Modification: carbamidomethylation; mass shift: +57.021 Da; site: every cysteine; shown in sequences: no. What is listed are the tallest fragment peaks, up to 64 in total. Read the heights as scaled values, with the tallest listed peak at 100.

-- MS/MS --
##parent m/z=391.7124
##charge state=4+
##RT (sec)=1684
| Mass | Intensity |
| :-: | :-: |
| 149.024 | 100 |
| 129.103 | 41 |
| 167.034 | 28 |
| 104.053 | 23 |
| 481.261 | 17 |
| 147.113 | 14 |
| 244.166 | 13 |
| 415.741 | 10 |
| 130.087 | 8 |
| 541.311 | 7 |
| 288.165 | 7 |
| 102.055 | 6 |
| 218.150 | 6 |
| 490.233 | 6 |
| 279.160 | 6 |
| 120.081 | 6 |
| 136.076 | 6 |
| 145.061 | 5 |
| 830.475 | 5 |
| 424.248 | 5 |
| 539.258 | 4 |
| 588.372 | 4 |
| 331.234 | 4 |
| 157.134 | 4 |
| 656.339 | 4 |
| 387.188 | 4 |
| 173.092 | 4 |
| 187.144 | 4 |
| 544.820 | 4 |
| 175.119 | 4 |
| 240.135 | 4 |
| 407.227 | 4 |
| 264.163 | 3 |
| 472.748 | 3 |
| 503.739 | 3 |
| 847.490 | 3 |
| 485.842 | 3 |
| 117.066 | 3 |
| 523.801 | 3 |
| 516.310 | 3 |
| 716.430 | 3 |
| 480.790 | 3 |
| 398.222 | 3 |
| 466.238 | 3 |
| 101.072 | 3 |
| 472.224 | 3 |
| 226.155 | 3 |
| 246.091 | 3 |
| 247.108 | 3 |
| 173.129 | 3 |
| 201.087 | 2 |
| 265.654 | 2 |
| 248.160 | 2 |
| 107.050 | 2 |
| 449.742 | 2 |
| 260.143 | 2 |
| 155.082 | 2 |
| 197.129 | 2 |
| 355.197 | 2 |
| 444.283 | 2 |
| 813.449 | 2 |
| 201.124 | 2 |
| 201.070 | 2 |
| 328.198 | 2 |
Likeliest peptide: MKETIMNQEKLAK (99%)
Mods: none; Formula: C66H118N18O21S2; Monoisotopic mass: 1562.8160 Da; Precursor mass error: +2.8 ppm; Share of listed intensity explained: 37%; Cleavages seen: 9 of 12; Organism: Homo sapiens; Measured neutral mass: 1562.820 Da; Residues the ladder does not order: M1-K2, E3-T4, E9-K10
Fragment matches: {"101.07": "imm(Q)", "102.06": "imm(E)", "104.05": "imm(M)", "129.10": "y1-H2O+", "130.09": "y1-NH3+", "147.11": "y1+", "201.12": "y2-NH3+", "218.15": "y2+", "260.14": "b2+", "331.23": "y3+", "407.23": "y7-NH3++", "415.74": "y7++", "472.22": "b4-H2O+", "472.75": "y8-NH3++", "481.26": "y8++", "490.23": "b4+", "588.37": "y5+", "716.43": "y6+", "813.45": "y7-NH3+", "830.48": "y7+"}

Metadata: The analysed material came from Homo sapiens. Sample conditions: strain: K562; material: cytoplasmic fraction; extract: total protein; method: nanoLC-MS/MS Q Exactive Plus, data-dependent. The technique used to fragment the peptides was HCD.